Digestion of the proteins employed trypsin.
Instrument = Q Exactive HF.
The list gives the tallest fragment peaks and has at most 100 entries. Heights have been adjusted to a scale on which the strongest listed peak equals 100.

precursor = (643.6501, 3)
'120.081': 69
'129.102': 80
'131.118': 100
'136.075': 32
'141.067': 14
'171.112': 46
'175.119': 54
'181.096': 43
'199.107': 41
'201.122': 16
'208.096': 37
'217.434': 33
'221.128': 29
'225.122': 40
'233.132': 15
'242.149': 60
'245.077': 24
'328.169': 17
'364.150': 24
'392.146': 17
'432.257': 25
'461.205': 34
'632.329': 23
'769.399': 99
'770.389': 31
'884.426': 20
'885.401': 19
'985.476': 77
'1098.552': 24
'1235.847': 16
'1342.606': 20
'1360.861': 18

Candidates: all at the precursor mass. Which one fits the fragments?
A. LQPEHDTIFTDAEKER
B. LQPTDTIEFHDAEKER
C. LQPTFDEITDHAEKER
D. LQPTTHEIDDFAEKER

C (LQPTFDEITDHAEKER). Series b and y, matched ions: 4 for A, 6 for B, 9 for C and 4 for D.

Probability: 99%
Explained peaks: 769.399 -> y6 | 985.476 -> y8 | 120.081 -> imm. F | 242.149 -> b2 | 175.119 -> y1 | 171.112 -> int(PT-CO) | 181.096 -> int(PT-H2O) | 199.107 -> int(PT) | 225.122 -> b2-NH3 | 461.205 -> int(PTFD) | 432.257 -> y3 | 1098.552 -> y9 | 245.077 -> int(DE) | 364.150 -> int(TFD) | 632.329 -> y5 | 1342.606 -> y11 | 884.426 -> y7 | 392.146 -> int(FDE)